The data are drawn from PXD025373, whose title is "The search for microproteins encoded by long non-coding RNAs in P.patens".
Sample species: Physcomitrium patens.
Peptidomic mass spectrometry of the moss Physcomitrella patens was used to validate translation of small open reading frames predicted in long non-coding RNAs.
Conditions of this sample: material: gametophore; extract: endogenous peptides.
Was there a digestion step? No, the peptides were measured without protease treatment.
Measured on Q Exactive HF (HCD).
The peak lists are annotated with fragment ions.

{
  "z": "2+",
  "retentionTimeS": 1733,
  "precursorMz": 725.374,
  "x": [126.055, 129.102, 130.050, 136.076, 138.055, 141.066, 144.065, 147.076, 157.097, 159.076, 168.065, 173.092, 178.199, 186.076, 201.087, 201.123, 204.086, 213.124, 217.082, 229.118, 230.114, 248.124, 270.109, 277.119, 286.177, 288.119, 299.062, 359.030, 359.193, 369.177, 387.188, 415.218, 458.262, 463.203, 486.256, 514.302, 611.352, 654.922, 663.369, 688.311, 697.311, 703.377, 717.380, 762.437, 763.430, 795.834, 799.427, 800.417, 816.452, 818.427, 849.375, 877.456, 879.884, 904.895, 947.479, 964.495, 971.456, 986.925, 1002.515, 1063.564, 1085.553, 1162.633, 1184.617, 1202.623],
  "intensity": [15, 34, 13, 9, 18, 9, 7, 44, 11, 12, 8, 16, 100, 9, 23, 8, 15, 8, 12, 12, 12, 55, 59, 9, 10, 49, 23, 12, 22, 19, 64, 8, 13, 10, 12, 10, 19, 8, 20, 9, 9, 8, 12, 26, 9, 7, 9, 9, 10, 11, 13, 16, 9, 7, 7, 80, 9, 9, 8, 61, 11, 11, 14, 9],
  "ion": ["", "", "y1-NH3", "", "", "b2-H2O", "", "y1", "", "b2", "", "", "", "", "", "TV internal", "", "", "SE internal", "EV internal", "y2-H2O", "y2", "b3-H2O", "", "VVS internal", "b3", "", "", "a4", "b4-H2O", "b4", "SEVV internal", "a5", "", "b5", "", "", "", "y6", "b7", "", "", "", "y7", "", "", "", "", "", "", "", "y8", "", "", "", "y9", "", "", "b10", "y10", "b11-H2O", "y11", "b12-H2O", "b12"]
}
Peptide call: ASEVVSDVKSTVTQ (firm, 99%)
PTMs: none
Explained intensity: 58%
Bonds covered: 10 of 13
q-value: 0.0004
Source protein: Uncharacterized protein (LOC112279875, A9TBC1)
Location: 230-243
Residues whose order the peaks leave open: A1-S2, K9-S10, T11-V12